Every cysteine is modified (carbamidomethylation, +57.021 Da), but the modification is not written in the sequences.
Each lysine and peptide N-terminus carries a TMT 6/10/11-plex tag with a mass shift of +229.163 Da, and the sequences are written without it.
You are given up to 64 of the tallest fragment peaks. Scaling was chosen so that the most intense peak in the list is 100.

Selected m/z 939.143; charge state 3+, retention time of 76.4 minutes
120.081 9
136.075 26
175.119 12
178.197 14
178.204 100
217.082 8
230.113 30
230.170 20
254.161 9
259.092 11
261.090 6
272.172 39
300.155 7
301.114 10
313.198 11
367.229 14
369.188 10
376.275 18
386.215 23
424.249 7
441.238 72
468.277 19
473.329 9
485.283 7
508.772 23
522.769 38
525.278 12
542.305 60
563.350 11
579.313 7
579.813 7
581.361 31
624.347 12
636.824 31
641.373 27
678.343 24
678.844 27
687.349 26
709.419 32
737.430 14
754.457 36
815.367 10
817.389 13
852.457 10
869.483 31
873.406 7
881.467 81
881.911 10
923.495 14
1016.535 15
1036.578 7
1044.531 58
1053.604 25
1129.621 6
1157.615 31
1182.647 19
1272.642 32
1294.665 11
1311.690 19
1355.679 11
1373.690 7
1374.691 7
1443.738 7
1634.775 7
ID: HTIQGDYIDTMEEIADLVGVRPN
Confidence: very high, 99%
Modified residues: only the fixed ones | Molecular formula: C119[13C]4H196N31[15N]O41S | Calculated monoisotopic mass: 2814.4061 Da | Matched intensity: 81% | Cleavage: one end was not made by the enzyme
Annotation: 136.075 imm(Y); 217.082 internal DT; 230.113 y2+; 230.170 whole tag; 254.161 internal RP; 259.092 internal EE; 261.090 internal ME; 300.155 internal IAD; 301.114 internal QGD; 313.198 internal GVR; 367.229 b1+; 369.188 y3-NH3+; 386.215 y3+; 441.238 b6++; 468.277 b2+; 485.283 y4+; 522.769 b7++; 525.278 y5-NH3+; 542.305 y5+; 563.350 b3-H2O+; 579.313 b8++; 579.813 b8++ 13C; 581.361 b3+; 624.347 y6-NH3+; 636.824 b9++; 641.373 y6+; 678.343 b10-H2O++; 678.844 b10-H2O++ 13C; 687.349 b10++; 709.419 b4+; 737.430 y7-NH3+; 754.457 y7+; 817.389 b12++; 852.457 y8-NH3+; 869.483 y8+; 873.406 b13-NH3++; 881.467 b6+; 881.911 b13++; 923.495 y9-NH3+; 1016.535 a7+; 1036.578 y10-NH3+; 1044.531 b7+; 1053.604 y10+; 1129.621 a8+; 1157.615 b8+; 1182.647 y11+; 1272.642 b9+; 1294.665 y12-NH3+; 1311.690 y12+; 1355.679 b10-H2O+; 1373.690 b10+; 1374.691 b10+ 13C

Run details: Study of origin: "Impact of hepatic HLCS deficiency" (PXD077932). In terms of species, the sample is from Mus musculus. Conditions of this sample: run type: fraction series; material: liver; genotype: Hlcs floxed; time: 24 h fasted; tmt mix: eGFP-injected control and iCre-injected Hlcs liver knockout; fraction: 2. Proteins were proteolysed with trypsin. Fragmentation: HCD; instrument: Orbitrap Fusion Lumos.